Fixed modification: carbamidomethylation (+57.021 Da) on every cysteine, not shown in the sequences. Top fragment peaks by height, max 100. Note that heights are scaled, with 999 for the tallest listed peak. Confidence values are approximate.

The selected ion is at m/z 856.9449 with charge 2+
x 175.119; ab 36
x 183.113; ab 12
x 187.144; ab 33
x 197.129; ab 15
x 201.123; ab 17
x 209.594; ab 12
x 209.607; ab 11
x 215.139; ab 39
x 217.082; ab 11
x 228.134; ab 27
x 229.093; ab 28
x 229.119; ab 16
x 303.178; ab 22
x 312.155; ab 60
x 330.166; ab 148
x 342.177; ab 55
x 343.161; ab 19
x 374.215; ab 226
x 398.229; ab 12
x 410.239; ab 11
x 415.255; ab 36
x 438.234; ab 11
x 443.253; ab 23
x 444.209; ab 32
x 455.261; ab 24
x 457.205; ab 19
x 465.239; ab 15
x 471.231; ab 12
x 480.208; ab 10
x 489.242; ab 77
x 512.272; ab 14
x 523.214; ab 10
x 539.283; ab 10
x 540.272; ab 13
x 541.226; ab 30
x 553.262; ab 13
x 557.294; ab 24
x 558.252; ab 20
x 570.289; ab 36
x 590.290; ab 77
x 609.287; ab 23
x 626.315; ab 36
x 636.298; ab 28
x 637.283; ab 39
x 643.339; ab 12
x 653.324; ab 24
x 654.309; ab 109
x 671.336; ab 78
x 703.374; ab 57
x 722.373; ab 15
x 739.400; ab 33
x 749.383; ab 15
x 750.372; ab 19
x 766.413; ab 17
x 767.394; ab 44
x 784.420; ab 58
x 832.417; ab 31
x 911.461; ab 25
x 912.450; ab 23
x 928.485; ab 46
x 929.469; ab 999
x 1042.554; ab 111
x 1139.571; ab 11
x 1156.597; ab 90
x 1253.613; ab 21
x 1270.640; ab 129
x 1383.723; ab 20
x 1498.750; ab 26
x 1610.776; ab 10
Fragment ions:
- y(1), 175.119
- a(2), 187.144
- b(2)-H2O, 197.129
- int. DL-CO, 201.123
- b(2), 215.139
- int. TD, 217.082
- int. LN, 228.134
- int. NN, 229.093
- int. DL, 229.119
- y(2), 303.178
- b(3)-H2O, 312.155
- b(3), 330.166
- int. LNN, 342.177
- int. DLN, 343.161
- y(3), 374.215
- a(4), 415.255
- b(4), 443.253
- int. TDLN, 444.209
- int. LNNL, 455.261
- int. DLNN, 457.205
- y(8)²⁺, 465.239
- y(4)-H2O, 471.231
- y(4), 489.242
- b(5)-H2O, 539.283
- b(5)-NH3, 540.272
- b(5), 557.294
- y(10)-NH3²⁺, 570.289
- y(5), 590.290
- a(6), 643.339
- b(6)-H2O, 653.324
- b(6)-NH3, 654.309
- b(6), 671.336
- y(6), 703.374
- b(7)-H2O, 766.413
- b(7)-NH3, 767.394
- b(7), 784.420
- y(7), 832.417
- y(8)-H2O, 911.461
- y(8)-NH3, 912.450
- y(8), 929.469
- y(9), 1042.554
- y(10)-NH3, 1139.571
- y(10), 1156.597
- y(11)-NH3, 1253.613
- y(11), 1270.640
- y(12), 1383.723
- y(13), 1498.750
Assignment: ITDLNNLPELTN(deam)AQR [confident, 99%]
Elemental formula: C72H121N21O27 | Error: +0.7 ppm | Explained intensity: 88% | Protein's organism: Synechocystis sp. | Measured neutral mass: 1711.875 Da | Order taken from the database: I1-T2

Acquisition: The sample under study is from Synechocystis sp. PCC 6803 substr. GT-I. Sample details: strain: PCC 6803 substrain GT-I; material: cells; medium: BG-11; setting: turbidostat photobioreactor, artificial day-night light regime, 7% CO2. Cleaved with trypsin. Instrument = Q Exactive HF; fragmentation = HCD.